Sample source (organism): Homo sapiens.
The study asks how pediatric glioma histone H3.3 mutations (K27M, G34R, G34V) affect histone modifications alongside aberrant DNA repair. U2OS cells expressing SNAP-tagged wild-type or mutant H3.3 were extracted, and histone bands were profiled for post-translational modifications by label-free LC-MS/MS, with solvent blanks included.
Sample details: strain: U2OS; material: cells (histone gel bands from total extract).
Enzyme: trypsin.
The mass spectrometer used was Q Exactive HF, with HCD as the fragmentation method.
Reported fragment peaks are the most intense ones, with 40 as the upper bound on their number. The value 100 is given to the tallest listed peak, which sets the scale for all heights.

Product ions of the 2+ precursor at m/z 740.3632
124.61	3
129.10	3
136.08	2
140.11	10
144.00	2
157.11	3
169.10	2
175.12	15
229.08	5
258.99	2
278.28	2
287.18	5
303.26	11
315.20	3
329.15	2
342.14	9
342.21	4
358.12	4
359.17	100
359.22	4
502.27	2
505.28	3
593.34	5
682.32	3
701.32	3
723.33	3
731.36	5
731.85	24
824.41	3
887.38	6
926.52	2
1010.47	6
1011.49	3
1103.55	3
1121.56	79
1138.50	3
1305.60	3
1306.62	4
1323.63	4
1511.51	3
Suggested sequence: RSDPGTSGEAYK(+56.03)R
Confidence: 0.40
Neutral mass: 1478.712 Da
Assignments:
124.61	3 [?]
129.10	3 [?]
136.08	2 [imm(Y)]
140.11	10 [?]
144.00	2 [?]
157.11	3 [y1-18]
169.10	2 [?]
175.12	15 [y1]
229.08	5 [?]
258.99	2 [?]
278.28	2 [?]
287.18	5 [?]
303.26	11 [?]
315.20	3 [?]
329.15	2 [?]
342.14	9 [b3-17]
342.21	4 [y2-17]
358.12	4 [?]
359.17	100 [b3]
359.22	4 [?]
502.27	2 [?]
505.28	3 [y3-17]
593.34	5 [y4]
682.32	3 [?]
701.32	3 [b7]
723.33	3 [?]
731.36	5 [parent-18^2]
731.85	24 [parent-17^2]
824.41	3 [?]
887.38	6 [b9]
926.52	2 [?]
1010.47	6 [?]
1011.49	3 [?]
1103.55	3 [y10-18]
1121.56	79 [y10]
1138.50	3 [?]
1305.60	3 [b12]
1306.62	4 [y12-17]
1323.63	4 [y12]
1511.51	3 [?]